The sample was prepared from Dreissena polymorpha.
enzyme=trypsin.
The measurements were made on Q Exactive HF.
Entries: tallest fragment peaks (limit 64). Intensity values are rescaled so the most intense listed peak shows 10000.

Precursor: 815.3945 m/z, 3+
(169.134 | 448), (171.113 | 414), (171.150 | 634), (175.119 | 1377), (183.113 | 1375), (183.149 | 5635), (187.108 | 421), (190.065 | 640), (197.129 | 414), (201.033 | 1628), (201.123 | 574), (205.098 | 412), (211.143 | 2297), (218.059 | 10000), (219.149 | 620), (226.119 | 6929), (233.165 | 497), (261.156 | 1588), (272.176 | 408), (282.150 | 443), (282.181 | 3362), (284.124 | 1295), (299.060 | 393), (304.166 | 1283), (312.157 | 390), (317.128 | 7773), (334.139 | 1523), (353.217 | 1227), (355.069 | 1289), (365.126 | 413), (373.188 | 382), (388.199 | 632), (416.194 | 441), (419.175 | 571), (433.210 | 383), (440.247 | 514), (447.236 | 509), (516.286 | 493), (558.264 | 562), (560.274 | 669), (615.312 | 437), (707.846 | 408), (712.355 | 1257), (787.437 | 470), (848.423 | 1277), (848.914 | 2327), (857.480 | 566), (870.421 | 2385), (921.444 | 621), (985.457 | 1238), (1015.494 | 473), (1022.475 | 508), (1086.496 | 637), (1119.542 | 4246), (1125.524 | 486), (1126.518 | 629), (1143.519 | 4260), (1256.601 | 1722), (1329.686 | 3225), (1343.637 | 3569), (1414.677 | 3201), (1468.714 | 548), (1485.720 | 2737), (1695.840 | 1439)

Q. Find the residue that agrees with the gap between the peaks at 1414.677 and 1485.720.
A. Gap of 71.043 observed, consistent with residue mass 71.037 for alanine (A).

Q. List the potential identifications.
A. GC(cam)VVFGEPIAASLGTDGTHQWNK
Certainty: almost certain, 99%

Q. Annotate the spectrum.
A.
m/z 261.156: y_2 +NK
m/z 447.236: y_3 +W
m/z 712.355: y_5 +HQ
m/z 870.421: y_7 +GT
m/z 985.457: y_8 +D
m/z 1086.496: y_9 +T
m/z 1143.519: y_10 +G
m/z 1256.601: y_11 +L
m/z 1343.637: y_12 +S
m/z 1414.677: y_13 +A
m/z 707.846: y_13 2+
m/z 1485.720: y_14 +A
m/z 1695.840: y_16 +PI
m/z 848.423: y_16 2+
m/z 218.059: b_2 +GC(cam)
m/z 317.128: b_3 +V
m/z 416.194: b_4 +V
m/z 558.264: y_4-NH3
m/z 1125.524: y_10-H2O
m/z 190.065: a_2
m/z 388.199: a_4
m/z 171.113: int(LG)
m/z 183.113: int(SL-H2O)
m/z 183.149: int(PI-CO)
m/z 201.123: int(SL)
m/z 205.098: int(FG)
m/z 211.143: int(PI)
m/z 282.181: int(PIA)
m/z 284.124: int(GEP)
m/z 304.166: int(VFG)
m/z 334.139: int(FGE)
m/z 353.217: int(PIAA)
m/z 433.210: int(VFGE)
m/z 1126.518: y_10-H2O isotope

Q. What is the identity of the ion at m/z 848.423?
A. m/z 848.423 is assigned as y_16 2+, that is, the last 16 residues (PIAASLGTDGTHQWNK), charge 2+.

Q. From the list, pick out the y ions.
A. y2, y3, y5, y7, y8, y9, y10, y11, y12, y13, y14 and y16.

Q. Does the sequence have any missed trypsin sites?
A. No.